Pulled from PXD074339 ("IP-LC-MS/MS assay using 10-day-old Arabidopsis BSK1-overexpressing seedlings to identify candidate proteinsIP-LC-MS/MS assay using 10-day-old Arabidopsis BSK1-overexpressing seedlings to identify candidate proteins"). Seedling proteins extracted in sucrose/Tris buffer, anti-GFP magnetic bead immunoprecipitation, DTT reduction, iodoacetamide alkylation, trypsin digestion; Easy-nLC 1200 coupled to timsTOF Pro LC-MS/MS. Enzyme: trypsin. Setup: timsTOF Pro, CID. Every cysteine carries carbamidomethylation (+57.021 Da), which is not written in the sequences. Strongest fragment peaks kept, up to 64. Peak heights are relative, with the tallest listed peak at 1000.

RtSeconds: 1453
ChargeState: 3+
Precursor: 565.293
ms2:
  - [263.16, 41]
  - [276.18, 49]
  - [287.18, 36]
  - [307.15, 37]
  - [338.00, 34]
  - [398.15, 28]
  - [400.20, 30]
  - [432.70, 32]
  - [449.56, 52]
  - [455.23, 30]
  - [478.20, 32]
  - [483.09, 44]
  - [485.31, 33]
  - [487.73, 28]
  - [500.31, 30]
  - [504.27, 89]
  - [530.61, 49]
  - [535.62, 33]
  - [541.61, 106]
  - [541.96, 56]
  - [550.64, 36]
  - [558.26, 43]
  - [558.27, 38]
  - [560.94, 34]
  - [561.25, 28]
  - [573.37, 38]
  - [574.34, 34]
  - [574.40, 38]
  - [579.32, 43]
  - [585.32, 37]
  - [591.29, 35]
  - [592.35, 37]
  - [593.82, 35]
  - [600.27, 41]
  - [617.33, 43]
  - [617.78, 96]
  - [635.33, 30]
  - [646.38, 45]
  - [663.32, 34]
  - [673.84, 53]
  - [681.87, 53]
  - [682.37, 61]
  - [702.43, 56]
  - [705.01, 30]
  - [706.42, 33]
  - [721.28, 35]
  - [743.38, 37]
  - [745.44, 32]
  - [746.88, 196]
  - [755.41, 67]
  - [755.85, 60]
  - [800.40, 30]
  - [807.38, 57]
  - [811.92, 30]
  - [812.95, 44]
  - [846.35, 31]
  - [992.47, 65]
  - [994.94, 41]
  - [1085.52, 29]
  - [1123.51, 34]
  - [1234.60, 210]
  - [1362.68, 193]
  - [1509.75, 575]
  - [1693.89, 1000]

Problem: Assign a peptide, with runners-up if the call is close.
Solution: ALFKLEQGDQKECK
Conf.: 99%

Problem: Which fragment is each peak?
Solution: 432.70 y7 2+, 487.73 y8-H2O 2+, 561.25 y9 2+, 573.37 b5, 617.78 y10 2+, 702.43 b6, 807.38 y6, 811.92 y13 2+, 1234.60 y10, 1362.68 y11, 1509.75 y12

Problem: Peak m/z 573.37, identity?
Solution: The identity of the m/z 573.37 peak is b5: the first 5 residues (ALFKL), charge 1+.

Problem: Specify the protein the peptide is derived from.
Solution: 26S proteasome non-ATPase regulatory subunit 13 homolog A (RPN9A, Q8RWF0), residues 123 to 136 (shared; other genes: 5).